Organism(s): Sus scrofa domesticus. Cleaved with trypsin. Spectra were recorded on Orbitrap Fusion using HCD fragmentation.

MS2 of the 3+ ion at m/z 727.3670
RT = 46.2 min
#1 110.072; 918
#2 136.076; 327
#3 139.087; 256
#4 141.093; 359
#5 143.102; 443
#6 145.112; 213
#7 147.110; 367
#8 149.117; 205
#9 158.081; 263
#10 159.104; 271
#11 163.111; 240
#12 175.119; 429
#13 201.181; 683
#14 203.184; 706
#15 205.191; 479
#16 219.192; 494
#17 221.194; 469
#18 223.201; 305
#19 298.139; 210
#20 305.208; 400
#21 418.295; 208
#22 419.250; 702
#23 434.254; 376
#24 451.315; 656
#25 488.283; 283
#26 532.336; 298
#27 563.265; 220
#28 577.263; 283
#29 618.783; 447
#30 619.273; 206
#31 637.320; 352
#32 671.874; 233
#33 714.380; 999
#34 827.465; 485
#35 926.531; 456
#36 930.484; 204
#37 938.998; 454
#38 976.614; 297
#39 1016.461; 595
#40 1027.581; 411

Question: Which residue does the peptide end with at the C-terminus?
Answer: Arginine, written R.

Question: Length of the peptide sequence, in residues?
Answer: Its length is 16 residues.

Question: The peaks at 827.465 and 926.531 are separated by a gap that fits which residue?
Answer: The match is valine (V): gap 99.066, residue mass 99.068.

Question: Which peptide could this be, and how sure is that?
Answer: [+304.2054]-TC[+57.0215]AYTN[+0.9840]HTVLPEALER
Confidence: 0.95
Not ruled out: none found

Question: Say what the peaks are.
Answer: 110.072 H immonium, 136.076 Y immonium, 175.119 y1, 298.139 int PEA, 488.283 y4, 577.263 b7^2+, 618.783 b8-H2O^2+, 619.273 b8-NH3^2+, 714.380 y6, 827.465 y7, 926.531 y8, 1016.461 b6, 1027.581 y9

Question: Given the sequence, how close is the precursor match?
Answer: Theoretical m/z 727.3702; mass error -4.3 ppm.

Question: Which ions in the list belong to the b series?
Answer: b6 and b7.

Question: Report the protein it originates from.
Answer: Glycogen phosphorylase, muscle form (PYGM, P00489, Oryctolagus cuniculus), residues 372 to 387 (other genes whose proteins hold it: 27).